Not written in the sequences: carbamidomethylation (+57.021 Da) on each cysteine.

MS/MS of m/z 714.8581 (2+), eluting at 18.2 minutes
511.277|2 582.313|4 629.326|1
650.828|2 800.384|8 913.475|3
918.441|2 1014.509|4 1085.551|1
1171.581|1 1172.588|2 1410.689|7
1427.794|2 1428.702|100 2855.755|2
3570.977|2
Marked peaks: 511.28: y5+; 582.31: y6+; 800.38: y8+; 913.48: y9+; 1014.51: y10+; 1085.55: y11+; 1172.59: y12+; 650.83: y14++; 629.33: b8+; 918.44: b11+; 1428.70: parent+
ID: AGAGSATLSMAHAGAR
Conf.: very strong
Other contenders: none
Modified residues: none
Theoretical neutral mass: 1427.6939 Da
Error: +5.4 ppm
Explained intensity: 90%
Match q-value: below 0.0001

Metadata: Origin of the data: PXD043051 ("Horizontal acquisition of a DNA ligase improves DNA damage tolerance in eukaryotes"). The sample was sourced from Adineta vaga. Conditions of this sample: material: whole animal soluble protein extract. Peptides were produced with trypsin as the protease. Instrument of acquisition: timsTOF Pro.